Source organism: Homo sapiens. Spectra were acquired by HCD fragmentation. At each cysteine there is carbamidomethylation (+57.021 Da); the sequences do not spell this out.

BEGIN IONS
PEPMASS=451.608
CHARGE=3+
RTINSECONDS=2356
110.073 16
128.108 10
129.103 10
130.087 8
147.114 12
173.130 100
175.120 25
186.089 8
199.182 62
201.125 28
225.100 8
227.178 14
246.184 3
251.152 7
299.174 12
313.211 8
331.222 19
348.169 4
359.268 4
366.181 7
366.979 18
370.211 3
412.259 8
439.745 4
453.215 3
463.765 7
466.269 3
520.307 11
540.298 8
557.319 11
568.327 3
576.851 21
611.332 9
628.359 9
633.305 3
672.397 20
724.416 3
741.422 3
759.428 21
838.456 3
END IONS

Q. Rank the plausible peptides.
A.
1) SILIANIAPERR, 99%

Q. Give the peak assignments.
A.
- 175.120: y1
- 331.222: y2
- 557.319: y4
- 628.359: y5
- 463.765: y8^2
- 520.307: y9^2
- 576.851: y10^2
- 201.125: b2
- 313.211: y2-18
- 540.298: y4-17
- 611.332: y5-17
- 724.416: y6-17
- 838.456: y7-17
- 173.130: a2
- 186.089: int AN
- 199.182: int IL-28
- 227.178: int IL
- 299.174: int IAN
- 370.211: int ANIA
- 412.259: int LIAN

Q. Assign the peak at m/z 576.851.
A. You are looking at y10^2 at m/z 576.851, which corresponds to the last 10 residues (LIANIAPERR), charge 2+.